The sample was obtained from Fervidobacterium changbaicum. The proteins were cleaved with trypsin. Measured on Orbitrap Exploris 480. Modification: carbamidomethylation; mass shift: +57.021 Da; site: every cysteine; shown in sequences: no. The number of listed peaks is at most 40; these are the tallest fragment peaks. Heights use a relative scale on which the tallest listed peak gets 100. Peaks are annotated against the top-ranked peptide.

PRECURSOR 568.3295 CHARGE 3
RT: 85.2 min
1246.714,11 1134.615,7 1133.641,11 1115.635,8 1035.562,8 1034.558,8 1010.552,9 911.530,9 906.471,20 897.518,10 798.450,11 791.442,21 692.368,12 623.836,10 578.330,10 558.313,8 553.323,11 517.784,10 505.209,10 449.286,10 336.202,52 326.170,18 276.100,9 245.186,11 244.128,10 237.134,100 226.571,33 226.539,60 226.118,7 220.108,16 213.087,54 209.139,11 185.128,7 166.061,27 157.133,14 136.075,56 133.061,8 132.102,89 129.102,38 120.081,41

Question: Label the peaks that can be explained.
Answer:
* 132.102 = y1
* 245.186 = y2
* 237.134 = b2
* 336.202 = b3
* 449.286 = b4
* 578.330 = b5
* 692.368 = b6
* 791.442 = b7
* 906.471 = b8
* 1034.558 = b9
* 517.784 = b9++
* 1246.714 = b11
* 558.313 = b10-H2O++
* 209.139 = a2
* 213.087 = int(PD)
* 244.128 = int(DK)
* 326.170 = int(IPD)
* 1035.562 = b9 13C

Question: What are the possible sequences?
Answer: VHVIENVDKVIPDIL
Estimated confidence: 99%
Other possibilities: nothing close

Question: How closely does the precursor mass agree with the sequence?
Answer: Calc. m/z 568.3295, error +0.1 ppm.